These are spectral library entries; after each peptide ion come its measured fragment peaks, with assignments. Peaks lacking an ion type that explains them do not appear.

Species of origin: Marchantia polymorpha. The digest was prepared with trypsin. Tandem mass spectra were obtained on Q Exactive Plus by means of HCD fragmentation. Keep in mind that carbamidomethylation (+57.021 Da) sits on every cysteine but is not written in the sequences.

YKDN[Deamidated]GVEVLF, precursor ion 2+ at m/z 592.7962
(102.055 2210) = imm(E)
(120.081 9999) = imm(F)
(136.075 6277) = imm(Y)
(166.086 8709) = y1
(279.169 4395) = y2
(292.165 762) = b2
(387.151 911) = int DN[Deamidated]GV
(401.166 730) = int N[Deamidated]GVE
(404.177 720) = b7++
(407.193 778) = b3
(522.217 616) = b4
(579.242 608) = b5
(678.305 1099) = b6
(789.338 684) = b7-H2O
(807.352 5318) = b7
(878.426 820) = a8
(888.400 861) = b8-H2O
(906.419 6681) = b8
(1019.491 1511) = b9
Confidence in the match: 98%